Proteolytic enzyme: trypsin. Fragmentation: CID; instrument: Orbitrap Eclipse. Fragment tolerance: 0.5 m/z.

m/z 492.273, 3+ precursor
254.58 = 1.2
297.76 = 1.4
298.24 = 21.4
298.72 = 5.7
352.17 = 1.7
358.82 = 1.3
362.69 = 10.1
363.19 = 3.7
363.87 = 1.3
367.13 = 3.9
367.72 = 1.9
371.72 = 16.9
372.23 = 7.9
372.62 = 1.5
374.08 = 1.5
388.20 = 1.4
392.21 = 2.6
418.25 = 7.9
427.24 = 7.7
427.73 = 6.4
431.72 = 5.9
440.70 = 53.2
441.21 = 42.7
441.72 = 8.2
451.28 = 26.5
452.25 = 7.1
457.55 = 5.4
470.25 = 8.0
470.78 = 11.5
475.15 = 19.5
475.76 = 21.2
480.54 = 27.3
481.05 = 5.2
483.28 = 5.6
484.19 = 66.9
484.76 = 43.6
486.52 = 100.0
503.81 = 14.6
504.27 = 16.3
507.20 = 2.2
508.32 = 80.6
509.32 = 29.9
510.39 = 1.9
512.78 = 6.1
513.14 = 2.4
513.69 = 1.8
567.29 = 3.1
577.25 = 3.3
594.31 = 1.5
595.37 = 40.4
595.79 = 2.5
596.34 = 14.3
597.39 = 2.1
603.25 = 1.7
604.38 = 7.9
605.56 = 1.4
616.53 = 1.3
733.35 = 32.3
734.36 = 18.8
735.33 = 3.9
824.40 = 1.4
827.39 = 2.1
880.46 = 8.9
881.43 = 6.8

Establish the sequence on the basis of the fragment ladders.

Precursor m/z 492.273 at 3+ works out to 1473.797 Da neutral mass.

For the y series, read from the C-terminus and start from water plus a proton (19.018):
y1 451.28: +432.26 = K(+304.21)
y2 508.32: +57.04 = G
y3 595.37: +87.05 = S
Between the last y ion and the whole peptide (MH+): 879.43 = a gap (residues unknown)

b-ion ladder, read starting at the N-terminus, from a single proton (1.007):
b1 392.21: +391.20 = S with the terminal +304.21
b3 604.38: +212.17 = a gap that could be D + P, or L/I + V
b4 733.35: +128.97 = E
b5 880.46: +147.11 = F
Between the last b ion and the whole peptide (MH+ - H2O): 576.33 = a gap (residues unknown)

Combined: [+304.2071]-S[gap 212.17]EFSGK[+304.2071]. These steps give only the mass of each gap.

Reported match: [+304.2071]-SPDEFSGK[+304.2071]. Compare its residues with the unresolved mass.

PD weighs 212.080, for the gap of 212.17.
Total: 1473.796 Da calculated, 1473.797 Da from the precursor.

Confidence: 0.99
Ions assigned: 451.28 y(1) | 508.32 y(2) | 595.37 y(3) | 298.24 y(3)^2+ | 371.72 y(4)^2+ | 392.21 b(1) | 604.38 b(3) | 733.35 b(4) | 367.13 b(4)^2+ | 880.46 b(5) | 440.70 b(5)^2+ | 484.19 b(6)^2+ | 512.78 b(7)^2+ | 362.69 y(4)-H2O^2+ | 427.24 y(5)-H2O^2+ | 431.72 b(5)-H2O^2+ | 475.15 b(6)-H2O^2+ | 503.81 b(7)-H2O^2+ | 486.52 precursor-H2O^3+ | 452.25 y(1) M+1 | 509.32 y(2) M+1 | 605.56 b(3) M+1 | 734.36 b(4) M+1